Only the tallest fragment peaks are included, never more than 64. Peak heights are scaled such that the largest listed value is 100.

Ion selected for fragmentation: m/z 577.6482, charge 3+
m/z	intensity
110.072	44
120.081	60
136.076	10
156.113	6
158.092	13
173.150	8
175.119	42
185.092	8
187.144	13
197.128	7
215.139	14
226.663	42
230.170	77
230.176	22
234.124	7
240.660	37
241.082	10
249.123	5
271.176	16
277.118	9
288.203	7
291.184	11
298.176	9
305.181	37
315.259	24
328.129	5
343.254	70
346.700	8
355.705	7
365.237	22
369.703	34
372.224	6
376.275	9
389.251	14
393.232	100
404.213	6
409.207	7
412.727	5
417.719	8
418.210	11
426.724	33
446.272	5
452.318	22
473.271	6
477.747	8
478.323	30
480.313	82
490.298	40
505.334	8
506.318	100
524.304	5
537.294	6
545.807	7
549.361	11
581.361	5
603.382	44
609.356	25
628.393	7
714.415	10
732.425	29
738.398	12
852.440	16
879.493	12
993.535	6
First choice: (+229.16)-LHEENFEITTLR
How sure: high, 99%
Modifications: a TMT 6/10/11-plex tag on the N-terminus | Formula: C74[13C]4H124N19[15N]O24 | Monoisotopic mass: 1729.9202 Da | Mass error: +1.5 ppm | Share of listed intensity explained: 64% | Bonds covered: 11 of 11 | Protein's organism: Homo sapiens | Neutral mass: 1729.923 Da
Labelled peaks: immonium H 110.072, immonium F 120.081, y1-17 158.092, y1 175.119, int(IT-28) 187.144, int(IT-18) 197.128, int(IT) 215.139, whole tag 230.170, b2^2 240.660, int(FE-28) 249.123, y2-17 271.176, int(FE) 277.118, y2 288.203, b3^2 305.181, a1 315.259, b1 343.254, b4^2 369.703, y3-17 372.224, y3 389.251, b5-18^2 417.719, b5-17^2 418.210, b5^2 426.724, a2 452.318, y4-17 473.271, b2 480.313, y4 490.298, a3 581.361, y5 603.382, b3 609.356, y6-18 714.415, y6 732.425, b4 738.398, b5 852.440, y7 879.493, y8 993.535

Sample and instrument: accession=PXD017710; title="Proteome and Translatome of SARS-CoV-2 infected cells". Sample from Homo sapiens. Sample conditions: run type: fraction series; material: cells; fraction: 3. Cleavage enzyme: trypsin. MS instrument: Q Exactive HF | fragmentation: HCD.